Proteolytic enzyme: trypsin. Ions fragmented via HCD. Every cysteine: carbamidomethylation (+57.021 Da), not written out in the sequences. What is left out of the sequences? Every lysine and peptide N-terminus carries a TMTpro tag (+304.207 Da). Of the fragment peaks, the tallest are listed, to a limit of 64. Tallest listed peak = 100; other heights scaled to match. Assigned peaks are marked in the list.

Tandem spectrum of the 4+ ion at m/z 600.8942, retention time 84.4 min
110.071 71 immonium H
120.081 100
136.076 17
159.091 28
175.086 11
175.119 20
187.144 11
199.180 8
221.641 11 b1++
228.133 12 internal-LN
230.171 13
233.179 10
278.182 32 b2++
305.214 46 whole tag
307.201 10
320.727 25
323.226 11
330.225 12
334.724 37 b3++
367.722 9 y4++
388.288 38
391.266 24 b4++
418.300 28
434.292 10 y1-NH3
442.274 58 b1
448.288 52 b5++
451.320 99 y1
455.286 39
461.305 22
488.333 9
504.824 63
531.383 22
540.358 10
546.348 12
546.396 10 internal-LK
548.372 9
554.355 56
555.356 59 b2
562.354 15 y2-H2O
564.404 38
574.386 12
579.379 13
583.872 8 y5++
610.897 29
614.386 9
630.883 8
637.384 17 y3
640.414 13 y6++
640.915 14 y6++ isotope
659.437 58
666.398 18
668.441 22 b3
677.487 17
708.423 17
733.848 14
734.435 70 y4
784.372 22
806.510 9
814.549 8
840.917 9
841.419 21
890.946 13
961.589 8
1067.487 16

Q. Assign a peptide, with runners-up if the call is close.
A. HLILNLILKPGEK
P(correct): 0.99
Alternative assignments: none found